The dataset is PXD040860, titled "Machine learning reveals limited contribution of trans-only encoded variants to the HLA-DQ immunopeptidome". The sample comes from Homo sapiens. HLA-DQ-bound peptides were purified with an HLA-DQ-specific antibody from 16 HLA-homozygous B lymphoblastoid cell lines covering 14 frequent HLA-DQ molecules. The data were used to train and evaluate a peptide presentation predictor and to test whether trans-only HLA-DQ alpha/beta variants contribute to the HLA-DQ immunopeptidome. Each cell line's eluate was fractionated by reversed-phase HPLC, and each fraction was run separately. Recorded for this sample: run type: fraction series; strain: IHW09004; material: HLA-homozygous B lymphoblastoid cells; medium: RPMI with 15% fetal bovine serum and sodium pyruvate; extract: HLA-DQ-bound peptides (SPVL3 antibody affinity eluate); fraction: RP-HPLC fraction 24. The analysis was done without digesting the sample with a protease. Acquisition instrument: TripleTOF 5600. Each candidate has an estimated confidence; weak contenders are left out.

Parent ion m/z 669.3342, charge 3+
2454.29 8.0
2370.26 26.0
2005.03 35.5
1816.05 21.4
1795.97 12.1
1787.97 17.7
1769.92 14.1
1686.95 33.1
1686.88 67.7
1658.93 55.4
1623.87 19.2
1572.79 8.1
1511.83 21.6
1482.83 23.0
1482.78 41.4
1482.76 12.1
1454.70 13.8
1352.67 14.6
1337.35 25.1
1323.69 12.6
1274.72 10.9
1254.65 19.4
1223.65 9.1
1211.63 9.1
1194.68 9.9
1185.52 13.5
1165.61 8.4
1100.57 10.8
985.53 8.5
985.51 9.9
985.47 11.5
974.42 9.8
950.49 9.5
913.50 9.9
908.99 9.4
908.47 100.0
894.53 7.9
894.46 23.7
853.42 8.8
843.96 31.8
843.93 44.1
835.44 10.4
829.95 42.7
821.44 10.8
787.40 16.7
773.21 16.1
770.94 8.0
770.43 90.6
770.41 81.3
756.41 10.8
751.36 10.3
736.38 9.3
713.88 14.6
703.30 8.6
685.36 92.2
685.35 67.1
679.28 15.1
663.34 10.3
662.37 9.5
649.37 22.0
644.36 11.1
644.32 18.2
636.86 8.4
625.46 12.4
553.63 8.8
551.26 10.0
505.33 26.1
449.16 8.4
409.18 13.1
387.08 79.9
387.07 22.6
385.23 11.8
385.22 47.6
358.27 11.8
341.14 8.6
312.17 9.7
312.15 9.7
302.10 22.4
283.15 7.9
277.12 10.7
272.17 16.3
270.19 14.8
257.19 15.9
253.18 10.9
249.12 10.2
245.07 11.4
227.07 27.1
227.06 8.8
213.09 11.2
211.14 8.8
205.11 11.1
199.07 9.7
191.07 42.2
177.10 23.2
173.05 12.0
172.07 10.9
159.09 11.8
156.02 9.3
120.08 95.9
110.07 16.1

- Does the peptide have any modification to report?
  None to report.

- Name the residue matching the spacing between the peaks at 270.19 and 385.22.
  gap=115.03; residue=aspartate (D); residue mass=115.03

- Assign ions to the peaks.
  191.07,y2 +DG
270.19,b2 +LR
385.22,b3 +D
1254.65,b9
685.35,b10++ +D
1482.78,b11 +I
770.41,b12++ +G
1686.88,b13 +F
843.93,b13++
908.47,b14++ +E
173.05,y2-H2O
302.10,y3-H2O
449.16,y4-H2O
1352.67,b10-NH3
835.44,b13-NH3++
663.34,precursor-H2O+++
120.08,F immonium

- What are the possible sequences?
  LRDYRKFFQDIGFEDG - 99%

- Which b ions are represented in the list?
  b2, b3, b9, b10, b11, b12, b13 and b14.

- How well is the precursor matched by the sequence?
  The computed m/z is 669.3304; the error is therefore +5.7 ppm.